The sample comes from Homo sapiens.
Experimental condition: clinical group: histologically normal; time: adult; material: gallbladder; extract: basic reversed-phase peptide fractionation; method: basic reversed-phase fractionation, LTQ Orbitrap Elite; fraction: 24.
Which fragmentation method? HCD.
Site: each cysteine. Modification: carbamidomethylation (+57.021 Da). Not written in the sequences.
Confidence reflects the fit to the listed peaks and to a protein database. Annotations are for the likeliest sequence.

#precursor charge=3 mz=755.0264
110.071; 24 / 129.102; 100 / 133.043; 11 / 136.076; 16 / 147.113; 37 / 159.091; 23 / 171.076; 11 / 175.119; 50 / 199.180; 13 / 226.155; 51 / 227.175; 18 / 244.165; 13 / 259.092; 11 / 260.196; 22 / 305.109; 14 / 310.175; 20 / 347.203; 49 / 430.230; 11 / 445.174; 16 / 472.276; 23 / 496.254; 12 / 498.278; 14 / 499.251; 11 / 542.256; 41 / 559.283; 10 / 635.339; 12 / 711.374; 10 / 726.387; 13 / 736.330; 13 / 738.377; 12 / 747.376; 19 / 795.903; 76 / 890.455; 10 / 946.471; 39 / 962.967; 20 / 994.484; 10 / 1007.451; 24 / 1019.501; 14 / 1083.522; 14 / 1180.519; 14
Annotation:
  175.119 y1 +R
  498.278 y4 +HSV
  726.387 y6 +VE
  946.471 y8 +GY
  1083.522 y9 +H
  747.376 y13++
  795.903 y14++ +P
  1180.519 b11
  738.377 y13-H2O++
  110.071 imm H
  133.043 imm C(cam)
  136.076 imm Y
Peptide: DDGCPKPPEIAHGYVEHSVR (0.90)
Monoisotopic mass: 2262.0488 Da | From protein: Haptoglobin (HP, P00738) | Residues whose order the peaks leave open: D1-K6, P8-A11, G13-Y14, V15-E16, H17-V19